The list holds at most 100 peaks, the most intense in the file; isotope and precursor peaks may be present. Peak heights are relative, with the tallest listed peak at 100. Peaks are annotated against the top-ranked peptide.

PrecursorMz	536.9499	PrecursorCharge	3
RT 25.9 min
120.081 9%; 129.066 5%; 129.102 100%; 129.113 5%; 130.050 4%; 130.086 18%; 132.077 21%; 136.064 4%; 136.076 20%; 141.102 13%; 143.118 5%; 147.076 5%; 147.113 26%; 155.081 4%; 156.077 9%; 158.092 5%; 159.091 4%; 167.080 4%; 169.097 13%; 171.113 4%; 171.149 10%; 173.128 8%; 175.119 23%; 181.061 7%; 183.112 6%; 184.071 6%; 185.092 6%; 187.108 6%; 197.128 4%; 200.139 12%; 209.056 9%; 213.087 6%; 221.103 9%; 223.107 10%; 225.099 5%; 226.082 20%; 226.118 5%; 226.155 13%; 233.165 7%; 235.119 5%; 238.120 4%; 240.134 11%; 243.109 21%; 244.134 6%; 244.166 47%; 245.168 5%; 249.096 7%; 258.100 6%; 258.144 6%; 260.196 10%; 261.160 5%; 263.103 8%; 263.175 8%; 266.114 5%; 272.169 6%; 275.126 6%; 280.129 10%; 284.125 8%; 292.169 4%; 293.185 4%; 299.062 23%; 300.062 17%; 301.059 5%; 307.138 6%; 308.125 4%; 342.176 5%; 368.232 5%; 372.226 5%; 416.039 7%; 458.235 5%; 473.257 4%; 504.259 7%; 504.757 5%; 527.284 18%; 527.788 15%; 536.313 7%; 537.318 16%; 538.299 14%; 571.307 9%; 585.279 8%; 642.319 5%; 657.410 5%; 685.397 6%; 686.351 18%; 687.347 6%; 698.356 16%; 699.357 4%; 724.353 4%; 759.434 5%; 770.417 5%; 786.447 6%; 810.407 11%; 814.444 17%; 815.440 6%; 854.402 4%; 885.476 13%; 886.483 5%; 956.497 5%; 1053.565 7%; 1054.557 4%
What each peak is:
y1-H2O: 129.102
y1-NH3: 130.086
y1: 147.113
b2-H2O: 225.099
b2-NH3: 226.082
int(GAP): 226.118
y2-H2O: 226.155
int(PAA): 240.134
b2: 243.109
y2: 244.166
y2 isotope: 245.168
int(DPA): 284.125
b3: 342.176
y4: 372.226
y11++: 527.284
y11++ isotope: 527.788
y7: 686.351
b7: 724.353
y8: 814.444
y8 isotope: 815.440
y9: 885.476
y9 isotope: 886.483
y10: 956.497
y11: 1053.565
Assignment: NQVVDPAAKDAQGAPK (confident)
Calculated monoisotopic mass: 1607.8267 Da
Precursor mass error: +0.7 ppm
Share of listed intensity explained: 40%
Precursor neutral mass: 1607.828 Da
Order taken from the database: N1-Q2, V4-D5, D10-Q12, G13-A14

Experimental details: Conditions of this sample: material: conidial surface peptides (trypsin shaving); medium: potato dextrose agar. Digestion was done with trypsin. Tandem mass spectra were obtained on Q Exactive HF.